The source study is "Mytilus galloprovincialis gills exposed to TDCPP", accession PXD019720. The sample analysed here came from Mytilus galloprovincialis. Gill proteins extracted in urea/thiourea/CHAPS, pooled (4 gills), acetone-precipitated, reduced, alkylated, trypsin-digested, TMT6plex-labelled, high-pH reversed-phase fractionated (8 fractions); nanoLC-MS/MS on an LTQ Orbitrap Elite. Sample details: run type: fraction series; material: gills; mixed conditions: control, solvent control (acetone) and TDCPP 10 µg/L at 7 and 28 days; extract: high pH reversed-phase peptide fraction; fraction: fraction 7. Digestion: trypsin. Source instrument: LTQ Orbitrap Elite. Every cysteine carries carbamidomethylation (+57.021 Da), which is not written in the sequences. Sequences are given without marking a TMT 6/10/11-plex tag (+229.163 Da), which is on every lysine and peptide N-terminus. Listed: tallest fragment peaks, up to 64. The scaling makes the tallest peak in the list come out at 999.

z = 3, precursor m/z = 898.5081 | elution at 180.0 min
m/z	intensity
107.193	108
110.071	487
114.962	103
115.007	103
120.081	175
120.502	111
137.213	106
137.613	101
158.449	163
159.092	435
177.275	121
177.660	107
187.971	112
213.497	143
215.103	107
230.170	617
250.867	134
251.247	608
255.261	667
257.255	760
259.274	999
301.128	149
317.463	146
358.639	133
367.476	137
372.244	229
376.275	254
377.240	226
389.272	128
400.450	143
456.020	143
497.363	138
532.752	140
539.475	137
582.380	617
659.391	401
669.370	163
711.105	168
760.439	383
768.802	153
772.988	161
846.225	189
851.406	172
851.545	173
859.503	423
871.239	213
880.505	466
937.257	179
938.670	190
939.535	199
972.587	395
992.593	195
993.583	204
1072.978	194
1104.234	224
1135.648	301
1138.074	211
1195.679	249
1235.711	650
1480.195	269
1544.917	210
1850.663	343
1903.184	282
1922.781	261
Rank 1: AAPLPSNILEWHYIVTGPEK, probability 99%
PTMs: only the fixed ones
Chemical formula: C121[13C]8H199N27[15N]2O33
Share of listed intensity explained: 35%
Bonds covered: 11 of 19
Source protein: Ubiquitin-conjugating enzyme E2 J2 (MGAL_10B032285, A0A8B6BKD8)
Protein positions: 31-50
Taxon: Mytilus galloprovincialis
Measured neutral mass: 2692.502 Da
Assignments:
107.193	108	unknown
110.071	487	Imm-H
114.962	103	unknown
115.007	103	unknown
120.081	175	unknown
120.502	111	unknown
137.213	106	unknown
137.613	101	unknown
158.449	163	unknown
159.092	435	Imm-W
177.275	121	unknown
177.660	107	unknown
187.971	112	unknown
213.497	143	unknown
215.103	107	unknown
230.170	617	cleaved tag
250.867	134	unknown
251.247	608	unknown
255.261	667	unknown
257.255	760	unknown
259.274	999	unknown
301.128	149	unknown
317.463	146	unknown
358.639	133	unknown
367.476	137	unknown
372.244	229	b2
376.275	254	y1
377.240	226	unknown
389.272	128	unknown
400.450	143	unknown
456.020	143	unknown
497.363	138	unknown
532.752	140	unknown
539.475	137	unknown
582.380	617	b4
659.391	401	y4
669.370	163	unknown
711.105	168	unknown
760.439	383	y5
768.802	153	unknown
772.988	161	unknown
846.225	189	unknown
851.406	172	unknown
851.545	173	unknown
859.503	423	y6
871.239	213	unknown
880.505	466	b7
937.257	179	unknown
938.670	190	unknown
939.535	199	unknown
972.587	395	y7
992.593	195	unknown
993.583	204	b8
1072.978	194	unknown
1104.234	224	unknown
1135.648	301	y8
1138.074	211	unknown
1195.679	249	unknown
1235.711	650	b10
1480.195	269	unknown
1544.917	210	unknown
1850.663	343	unknown
1903.184	282	unknown
1922.781	261	unknown